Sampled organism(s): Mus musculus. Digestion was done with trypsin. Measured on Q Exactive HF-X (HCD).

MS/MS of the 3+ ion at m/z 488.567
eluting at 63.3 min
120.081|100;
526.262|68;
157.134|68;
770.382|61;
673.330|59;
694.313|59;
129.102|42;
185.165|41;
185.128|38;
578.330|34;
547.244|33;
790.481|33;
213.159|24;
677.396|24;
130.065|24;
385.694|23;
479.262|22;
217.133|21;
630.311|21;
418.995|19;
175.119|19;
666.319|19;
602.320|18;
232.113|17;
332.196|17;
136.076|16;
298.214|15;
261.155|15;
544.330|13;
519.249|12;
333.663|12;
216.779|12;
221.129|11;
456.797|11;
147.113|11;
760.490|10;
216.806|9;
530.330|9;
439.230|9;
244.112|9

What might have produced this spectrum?
M[Oxidation]RGWFPFSYTR (confidence 99%)

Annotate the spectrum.
mz,ion
120.081,Imm-F
136.076,Imm-Y
175.119,y1
385.694,y6²⁺
439.230,y3
519.249,a4
526.262,y4
547.244,b4
630.311,b5-CH4SO
666.319,a5
673.330,y5
694.313,b5
770.382,y6
Likely also present: AILVVFANK/2 at m/z 487.81, with y1 147.113, b2 185.128, y2 261.155, b3 298.214, y4 479.262, y5 578.330, y6 677.396, y7 790.481